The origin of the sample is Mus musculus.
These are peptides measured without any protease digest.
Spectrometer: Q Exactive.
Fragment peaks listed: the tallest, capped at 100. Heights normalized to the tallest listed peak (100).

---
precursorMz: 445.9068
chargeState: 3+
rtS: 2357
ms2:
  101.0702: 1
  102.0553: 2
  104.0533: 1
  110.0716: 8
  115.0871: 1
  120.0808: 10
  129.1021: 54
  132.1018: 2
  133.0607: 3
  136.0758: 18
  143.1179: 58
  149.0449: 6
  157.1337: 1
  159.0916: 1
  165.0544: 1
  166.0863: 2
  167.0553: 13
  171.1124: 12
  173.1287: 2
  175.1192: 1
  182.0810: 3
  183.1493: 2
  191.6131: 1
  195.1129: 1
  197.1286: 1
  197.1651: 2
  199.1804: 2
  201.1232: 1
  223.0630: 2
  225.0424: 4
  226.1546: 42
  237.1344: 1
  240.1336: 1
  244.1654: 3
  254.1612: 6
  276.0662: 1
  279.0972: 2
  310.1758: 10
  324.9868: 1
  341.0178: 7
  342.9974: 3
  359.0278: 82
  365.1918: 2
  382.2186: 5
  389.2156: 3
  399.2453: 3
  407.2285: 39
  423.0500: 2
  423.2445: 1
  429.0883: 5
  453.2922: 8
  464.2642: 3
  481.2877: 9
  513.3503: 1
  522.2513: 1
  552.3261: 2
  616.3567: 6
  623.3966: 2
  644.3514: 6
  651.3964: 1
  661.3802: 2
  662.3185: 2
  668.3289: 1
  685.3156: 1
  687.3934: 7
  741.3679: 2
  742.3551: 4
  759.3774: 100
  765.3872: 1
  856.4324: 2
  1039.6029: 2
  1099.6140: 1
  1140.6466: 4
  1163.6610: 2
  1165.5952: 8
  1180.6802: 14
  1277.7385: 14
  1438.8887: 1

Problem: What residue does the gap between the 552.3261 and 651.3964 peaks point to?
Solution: It works out to 99.0703, which fits valine (V) (residue mass 99.0684).

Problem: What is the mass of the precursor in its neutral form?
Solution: The value is 1334.699 Da, the product of (m/z − 1.00728) and 3.

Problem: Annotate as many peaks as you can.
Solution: 182.0810 -> y1 +Y, 310.1758 -> y2 +K, 407.2285 -> y3 +P, 522.2513 -> y4 +D, 685.3156 -> y5 +Y, 1165.5952 -> y9, 171.1124 -> b2 +GL, 552.3261 -> b5 +PRQ, 651.3964 -> b6 +V, 389.2156 -> y3-H2O, 143.1179 -> a2, 623.3966 -> a6, 382.2186 -> internal-PRQ, 481.2877 -> internal-PRQV, 644.3514 -> internal-PRQVY, 759.3774 -> internal-PRQVYD, 101.0702 -> immonium Q, 136.0758 -> immonium Y

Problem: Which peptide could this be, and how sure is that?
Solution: GLPRQVYDPKY [0.99]

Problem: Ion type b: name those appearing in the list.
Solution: b2, b5 and b6.

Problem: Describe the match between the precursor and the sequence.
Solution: A theoretical m/z of 445.9067 puts the error at +0.2 ppm.

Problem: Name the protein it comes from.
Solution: Calponin-1 (Cnn1, Q08091), residues 262 to 272.